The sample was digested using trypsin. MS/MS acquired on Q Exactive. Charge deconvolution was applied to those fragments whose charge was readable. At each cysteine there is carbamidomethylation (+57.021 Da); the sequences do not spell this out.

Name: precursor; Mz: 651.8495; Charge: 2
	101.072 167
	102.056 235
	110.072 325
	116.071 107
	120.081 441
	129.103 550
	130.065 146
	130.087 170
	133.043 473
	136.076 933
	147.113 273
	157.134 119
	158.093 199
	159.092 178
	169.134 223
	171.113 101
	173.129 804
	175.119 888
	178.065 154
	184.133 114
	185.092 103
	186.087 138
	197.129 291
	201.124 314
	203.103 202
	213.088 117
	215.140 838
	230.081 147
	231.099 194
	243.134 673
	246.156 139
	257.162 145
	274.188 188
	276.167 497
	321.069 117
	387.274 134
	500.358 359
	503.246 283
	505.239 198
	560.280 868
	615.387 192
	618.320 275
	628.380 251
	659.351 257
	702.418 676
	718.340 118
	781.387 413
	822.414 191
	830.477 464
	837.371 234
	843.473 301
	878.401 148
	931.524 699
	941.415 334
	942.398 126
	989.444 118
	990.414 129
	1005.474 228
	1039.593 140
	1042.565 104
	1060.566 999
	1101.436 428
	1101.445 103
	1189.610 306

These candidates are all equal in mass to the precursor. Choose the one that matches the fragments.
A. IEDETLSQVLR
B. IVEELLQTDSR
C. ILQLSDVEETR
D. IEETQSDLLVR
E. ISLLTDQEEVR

It is D, IEETQSDLLVR. Ion types: b and y; matched: 5 for A, 2 for B, 3 for C, 11 for D and 4 for E.

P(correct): 99%
Interpreted peaks: Imm-Q = 101.072; Imm-E = 102.056; y1-NH3 = 158.093; y1 = 175.119; a2 = 215.140; b2 = 243.134; y2-NH3 = 257.162; y2 = 274.188; y3 = 387.274; y4 = 500.358; y5 = 615.387; y6 = 702.418; y7 = 830.477; y8 = 931.524; y9-H2O = 1042.565; y9 = 1060.566; y10 = 1189.610